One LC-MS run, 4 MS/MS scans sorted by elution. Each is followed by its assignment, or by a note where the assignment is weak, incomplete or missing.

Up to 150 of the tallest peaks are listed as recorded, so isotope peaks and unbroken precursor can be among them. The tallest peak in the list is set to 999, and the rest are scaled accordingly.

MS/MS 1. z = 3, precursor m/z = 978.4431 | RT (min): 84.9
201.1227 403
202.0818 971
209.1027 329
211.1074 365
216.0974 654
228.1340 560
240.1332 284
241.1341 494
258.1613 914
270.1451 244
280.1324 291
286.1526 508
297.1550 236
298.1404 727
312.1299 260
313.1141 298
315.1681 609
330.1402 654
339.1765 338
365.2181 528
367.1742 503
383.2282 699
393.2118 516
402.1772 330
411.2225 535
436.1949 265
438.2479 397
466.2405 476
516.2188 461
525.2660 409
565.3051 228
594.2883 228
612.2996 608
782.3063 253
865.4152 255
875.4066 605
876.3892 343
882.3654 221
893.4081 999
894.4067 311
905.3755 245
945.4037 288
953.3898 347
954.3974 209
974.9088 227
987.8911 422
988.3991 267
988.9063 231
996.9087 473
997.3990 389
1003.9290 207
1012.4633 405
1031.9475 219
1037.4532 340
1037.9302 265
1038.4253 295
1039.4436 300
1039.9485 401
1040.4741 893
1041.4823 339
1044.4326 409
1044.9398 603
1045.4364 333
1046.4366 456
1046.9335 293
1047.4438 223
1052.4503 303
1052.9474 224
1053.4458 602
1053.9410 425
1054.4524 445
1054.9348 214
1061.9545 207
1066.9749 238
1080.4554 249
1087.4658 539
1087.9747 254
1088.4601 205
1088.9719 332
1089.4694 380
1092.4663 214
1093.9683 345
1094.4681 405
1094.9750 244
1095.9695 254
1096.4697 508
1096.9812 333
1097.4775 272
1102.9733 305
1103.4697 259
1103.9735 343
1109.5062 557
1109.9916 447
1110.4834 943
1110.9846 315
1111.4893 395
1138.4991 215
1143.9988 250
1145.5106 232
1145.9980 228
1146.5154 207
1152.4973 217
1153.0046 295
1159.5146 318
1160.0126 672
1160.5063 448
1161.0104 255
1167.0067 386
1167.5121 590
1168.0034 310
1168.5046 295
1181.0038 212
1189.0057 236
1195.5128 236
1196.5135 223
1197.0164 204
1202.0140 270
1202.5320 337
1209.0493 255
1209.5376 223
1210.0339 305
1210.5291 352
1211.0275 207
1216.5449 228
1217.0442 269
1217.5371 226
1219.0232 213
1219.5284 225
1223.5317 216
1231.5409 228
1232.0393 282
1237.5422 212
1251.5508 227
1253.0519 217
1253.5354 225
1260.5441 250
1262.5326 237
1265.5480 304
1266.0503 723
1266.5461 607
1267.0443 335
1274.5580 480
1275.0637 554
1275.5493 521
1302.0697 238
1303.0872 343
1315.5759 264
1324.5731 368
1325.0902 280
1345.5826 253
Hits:
1) NNTDSAGNSYGC(+57.02)HENYLIVRAGEFSR isolated at M+2 | about even, 55%
2) another sequence or form | about even, 45%
Precursor neutral mass: 2932.307 Da (M+2 peak)
Peak annotations: y_5^2 (298.1404), b_3 (330.1402), b_3-H2O (312.1299), b_3-NH3 (313.1141), b_18-H2O^2 (996.9087), b_19-H2O^2 (1046.4366), b_21-H2O^2 (1160.0126), b_23-NH3^2 (1253.5354), b_19-H2O^2 isotope (1046.9335), b_19-H2O^2 2nd isotope (1047.4438), b_21-H2O^2 isotope (1160.5063), b_21-H2O^2 2nd isotope (1161.0104)

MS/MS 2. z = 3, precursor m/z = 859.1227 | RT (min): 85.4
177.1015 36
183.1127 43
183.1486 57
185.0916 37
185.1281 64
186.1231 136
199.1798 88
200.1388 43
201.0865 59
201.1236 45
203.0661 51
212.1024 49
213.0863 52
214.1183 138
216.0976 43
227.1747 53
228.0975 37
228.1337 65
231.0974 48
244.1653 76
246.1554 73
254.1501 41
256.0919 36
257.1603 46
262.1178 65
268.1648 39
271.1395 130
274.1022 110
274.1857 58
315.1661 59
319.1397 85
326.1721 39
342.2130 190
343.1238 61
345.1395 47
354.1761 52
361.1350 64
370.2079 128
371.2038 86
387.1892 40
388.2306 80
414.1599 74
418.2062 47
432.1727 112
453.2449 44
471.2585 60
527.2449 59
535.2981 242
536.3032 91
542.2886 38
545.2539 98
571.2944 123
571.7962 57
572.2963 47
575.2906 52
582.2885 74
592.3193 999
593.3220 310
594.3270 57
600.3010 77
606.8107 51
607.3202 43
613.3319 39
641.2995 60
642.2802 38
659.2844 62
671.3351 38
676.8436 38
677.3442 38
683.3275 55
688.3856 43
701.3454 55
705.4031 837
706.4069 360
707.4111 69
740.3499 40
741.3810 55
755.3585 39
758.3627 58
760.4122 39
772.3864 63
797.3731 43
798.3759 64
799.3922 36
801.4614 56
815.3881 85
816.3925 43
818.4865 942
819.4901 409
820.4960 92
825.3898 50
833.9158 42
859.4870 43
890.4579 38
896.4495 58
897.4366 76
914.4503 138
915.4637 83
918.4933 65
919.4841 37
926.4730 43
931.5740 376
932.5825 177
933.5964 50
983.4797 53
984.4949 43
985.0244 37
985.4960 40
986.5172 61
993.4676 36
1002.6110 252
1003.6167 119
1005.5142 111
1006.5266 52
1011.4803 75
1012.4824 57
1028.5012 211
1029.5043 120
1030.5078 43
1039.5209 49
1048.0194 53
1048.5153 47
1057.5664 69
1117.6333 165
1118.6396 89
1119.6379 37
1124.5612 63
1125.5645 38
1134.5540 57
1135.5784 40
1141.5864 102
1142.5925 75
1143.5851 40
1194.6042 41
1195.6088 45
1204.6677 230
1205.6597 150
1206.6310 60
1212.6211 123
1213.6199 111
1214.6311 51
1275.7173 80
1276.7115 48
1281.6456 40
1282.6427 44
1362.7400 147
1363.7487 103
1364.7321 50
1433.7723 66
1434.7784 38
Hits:
1) GVGGVTETNVNLASASDAIIIGFNVR isolated at M+1 | almost certain, 99%
Protein's organism: Mycolicibacterium smegmatis
Precursor neutral mass: 2574.346 Da (M+1 peak)
Peak annotations: y_2 (274.1857), y_3 (388.2306), y_4 (535.2981), y_5 (592.3193), y_6 (705.4031), y_7 (818.4865), y_8 (931.5740), y_9 (1002.6110), y_10 (1117.6333), y_11 (1204.6677), y_13 (1362.7400), y_14 (1433.7723), b_3 (214.1183), b_4 (271.1395), b_5 (370.2079), b_6 (471.2585), b_7 (600.3010), b_8 (701.3454), b_9 (815.3881), b_10 (914.4503), b_11 (1028.5012), b_12 (1141.5864), b_13 (1212.6211), y_2-NH3 (257.1603), y_3-NH3 (371.2038), y_5-NH3 (575.2906), y_7-NH3 (801.4614), b_6-H2O (453.2449), b_7-H2O (582.2885), b_9-H2O (797.3731), b_10-H2O (896.4495), b_10-NH3 (897.4366), b_11-NH3 (1011.4803), b_12-NH3 (1124.5612), b_13-H2O (1194.6042), b_14-H2O (1281.6456), a_3 (186.1231), a_5 (342.2130), internal VT-H2O (183.1127), internal LA (185.1281), internal II-CO (199.1798), internal NL-CO (200.1388), internal VT (201.1236), internal SD (203.0661), internal TE-H2O (213.0863), internal TN (216.0976), internal II (227.1747), internal NL (228.1337), internal TE (231.0974), internal ASD-H2O (256.0919), internal FN (262.1178), internal ASD (274.1022), internal TNV (315.1661), internal GFN (319.1397), internal ETN (345.1395), internal SASD (361.1350), internal GVTE (387.1892), internal GFNV (418.2062), y_4 isotope (536.3032), y_5 isotope (593.3220), y_5 2nd isotope (594.3270), y_6 isotope (706.4069), y_6 2nd isotope (707.4111), b_9-H2O isotope (798.3759), b_9 isotope (816.3925), y_7 isotope (819.4901), y_7 2nd isotope (820.4960), y_8 isotope (932.5825), y_9 isotope (1003.6167), b_11-NH3 isotope (1012.4824), b_11 isotope (1029.5043), b_11 2nd isotope (1030.5078), y_10 isotope (1118.6396), y_10 2nd isotope (1119.6379), b_12-NH3 isotope (1125.5645), b_12 isotope (1142.5925), b_13-H2O isotope (1195.6088), b_13 isotope (1213.6199), b_13 2nd isotope (1214.6311), b_14-H2O isotope (1282.6427), y_13 isotope (1363.7487), y_14 isotope (1434.7784)

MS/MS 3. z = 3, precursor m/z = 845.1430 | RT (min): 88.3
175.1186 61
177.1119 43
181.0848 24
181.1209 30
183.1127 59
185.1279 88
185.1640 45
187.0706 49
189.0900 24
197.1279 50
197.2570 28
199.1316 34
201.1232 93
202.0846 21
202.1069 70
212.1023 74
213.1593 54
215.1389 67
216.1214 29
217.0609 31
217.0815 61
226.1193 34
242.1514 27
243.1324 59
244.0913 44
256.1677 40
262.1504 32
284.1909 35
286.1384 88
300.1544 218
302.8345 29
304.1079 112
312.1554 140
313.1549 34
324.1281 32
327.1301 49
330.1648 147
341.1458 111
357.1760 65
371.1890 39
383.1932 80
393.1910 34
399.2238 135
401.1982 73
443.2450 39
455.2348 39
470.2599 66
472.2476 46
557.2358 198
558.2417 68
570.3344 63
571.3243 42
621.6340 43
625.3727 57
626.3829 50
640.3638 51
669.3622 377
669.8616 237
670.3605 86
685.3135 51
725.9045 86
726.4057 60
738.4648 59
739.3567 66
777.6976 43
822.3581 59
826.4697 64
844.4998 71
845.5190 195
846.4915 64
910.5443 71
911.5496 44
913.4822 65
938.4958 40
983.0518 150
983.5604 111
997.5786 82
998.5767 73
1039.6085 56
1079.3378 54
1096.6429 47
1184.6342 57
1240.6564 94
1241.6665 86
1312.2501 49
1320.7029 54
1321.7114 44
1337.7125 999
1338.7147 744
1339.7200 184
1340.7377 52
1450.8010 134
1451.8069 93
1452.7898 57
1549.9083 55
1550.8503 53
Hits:
1) LSELAAVDALVIPGGESTAISHLLR isolated at M+1 | highly likely, 90%
Protein's organism: Mycolicibacterium smegmatis
Precursor neutral mass: 2532.407 Da (M+1 peak)
Peak annotations: y_1 (175.1186), y_5 (625.3727), y_6 (738.4648), y_8 (910.5443), y_9 (997.5786), y_12 (1240.6564), y_13 (1337.7125), y_13^2 (669.3622), y_14 (1450.8010), y_14^2 (725.9045), b_2 (201.1232), b_3 (330.1648), b_4 (443.2450), y_13-NH3 (1320.7029), b_2-H2O (183.1127), b_3-H2O (312.1554), internal LA (185.1279), internal LV-CO (185.1640), internal DA (187.0706), internal PGG (212.1023), internal LV (213.1593), internal EL-CO (215.1389), internal SE (217.0815), internal AAV (242.1514), internal EL (243.1324), internal GGE (244.0913), internal AVD (286.1384), internal DAL (300.1544), internal PGGE (341.1458), internal AAVD (357.1760), internal VDAL (399.2238), y_13^2 isotope (669.8616), y_13^2 2nd isotope (670.3605), y_14^2 isotope (726.4057), y_8 isotope (911.5496), y_9 isotope (998.5767), y_12 isotope (1241.6665), y_13-NH3 isotope (1321.7114), y_13 isotope (1338.7147), y_13 2nd isotope (1339.7200), y_14 isotope (1451.8069)

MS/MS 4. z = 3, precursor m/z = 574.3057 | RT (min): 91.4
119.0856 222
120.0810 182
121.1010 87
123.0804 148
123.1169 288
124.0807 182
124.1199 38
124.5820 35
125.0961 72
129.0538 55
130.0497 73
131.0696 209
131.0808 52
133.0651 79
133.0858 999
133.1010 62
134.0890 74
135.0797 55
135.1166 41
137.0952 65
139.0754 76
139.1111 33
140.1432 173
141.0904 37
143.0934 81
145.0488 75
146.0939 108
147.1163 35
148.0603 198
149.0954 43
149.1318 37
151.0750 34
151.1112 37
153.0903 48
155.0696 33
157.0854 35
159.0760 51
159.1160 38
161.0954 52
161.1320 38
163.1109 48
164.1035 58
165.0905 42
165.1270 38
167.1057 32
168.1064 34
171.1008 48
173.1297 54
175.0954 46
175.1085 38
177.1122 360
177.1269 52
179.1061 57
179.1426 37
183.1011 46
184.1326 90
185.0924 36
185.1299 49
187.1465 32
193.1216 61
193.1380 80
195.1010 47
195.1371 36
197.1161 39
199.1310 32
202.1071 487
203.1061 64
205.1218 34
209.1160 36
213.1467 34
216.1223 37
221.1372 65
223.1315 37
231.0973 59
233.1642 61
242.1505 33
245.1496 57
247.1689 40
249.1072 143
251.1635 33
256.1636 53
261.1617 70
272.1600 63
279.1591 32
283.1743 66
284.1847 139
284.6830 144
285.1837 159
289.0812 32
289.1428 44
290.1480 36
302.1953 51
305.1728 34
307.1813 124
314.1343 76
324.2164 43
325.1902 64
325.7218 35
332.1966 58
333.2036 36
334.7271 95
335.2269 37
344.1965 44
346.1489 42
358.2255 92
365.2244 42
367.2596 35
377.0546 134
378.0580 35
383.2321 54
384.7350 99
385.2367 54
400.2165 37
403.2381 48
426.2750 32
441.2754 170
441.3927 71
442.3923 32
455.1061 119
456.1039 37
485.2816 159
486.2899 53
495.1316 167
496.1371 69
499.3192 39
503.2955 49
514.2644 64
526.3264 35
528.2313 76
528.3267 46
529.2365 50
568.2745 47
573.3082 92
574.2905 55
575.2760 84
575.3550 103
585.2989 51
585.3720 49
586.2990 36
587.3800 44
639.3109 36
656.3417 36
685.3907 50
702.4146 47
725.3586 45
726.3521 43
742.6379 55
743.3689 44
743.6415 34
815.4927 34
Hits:
1) SALQNAASIAALFLTTE | more likely than not, 80%
2) another sequence or form | less likely, 20%
Precursor neutral mass: 1719.895 Da
Peak annotations: y_1 (148.0603), y_2 (249.1072), b_2 (159.0760), b_3 (272.1600), b_4 (400.2165), b_5 (514.2644), b_6 (585.2989), b_7 (656.3417), b_8 (743.3689), y_1-H2O (130.0497), y_2-H2O (231.0973), b_6-NH3 (568.2745), b_7-NH3 (639.3109), b_8-H2O (725.3586), a_2 (131.0808), immonium F (120.0810), b_6 isotope (586.2990)

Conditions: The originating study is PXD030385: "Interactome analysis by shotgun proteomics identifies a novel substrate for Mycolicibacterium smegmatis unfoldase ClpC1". Sampled organism(s): Mycolicibacterium smegmatis MC2 155. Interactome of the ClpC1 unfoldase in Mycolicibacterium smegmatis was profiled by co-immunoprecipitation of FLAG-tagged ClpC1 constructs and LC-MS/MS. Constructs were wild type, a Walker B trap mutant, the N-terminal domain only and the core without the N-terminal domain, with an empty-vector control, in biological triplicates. Recorded for this sample: strain: MC2155; treatment: anti-FLAG co-immunoprecipitation. The digest was prepared with trypsin. Tandem mass spectra were obtained on Q Exactive.